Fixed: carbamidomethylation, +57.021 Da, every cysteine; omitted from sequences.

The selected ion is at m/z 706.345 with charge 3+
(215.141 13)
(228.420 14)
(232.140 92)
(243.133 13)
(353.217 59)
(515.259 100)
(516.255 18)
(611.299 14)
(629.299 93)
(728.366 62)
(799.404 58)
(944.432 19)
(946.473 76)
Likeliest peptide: EIGVETGGSNVQFAVNPADGR
Estimated confidence: 90%
Modifications: none
Explained intensity: 85%
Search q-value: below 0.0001
Source protein: Carbamoyl phosphate synthase large chain (carB, Q9A4D6)
Location: 274-294
Taxon: Caulobacter vibrioides
Identified fragments: y2 (232.140), y5 (515.259), y6 (629.299), y7 (728.366), y8 (799.404), y9 (946.473), b2 (243.133), b10 (944.432), b6-H2O (611.299), a2 (215.141)

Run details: Species: Caulobacter vibrioides. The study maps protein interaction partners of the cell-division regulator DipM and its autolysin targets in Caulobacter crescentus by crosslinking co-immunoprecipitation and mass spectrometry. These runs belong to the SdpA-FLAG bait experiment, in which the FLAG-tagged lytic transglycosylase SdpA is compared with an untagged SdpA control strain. Sample details: strain: NA1000 derivative; material: cells; extract: anti-FLAG co-immunoprecipitation after formaldehyde crosslinking. Protein digestion was performed with trypsin. Mass spectrometer Q Exactive Plus, fragmentation HCD.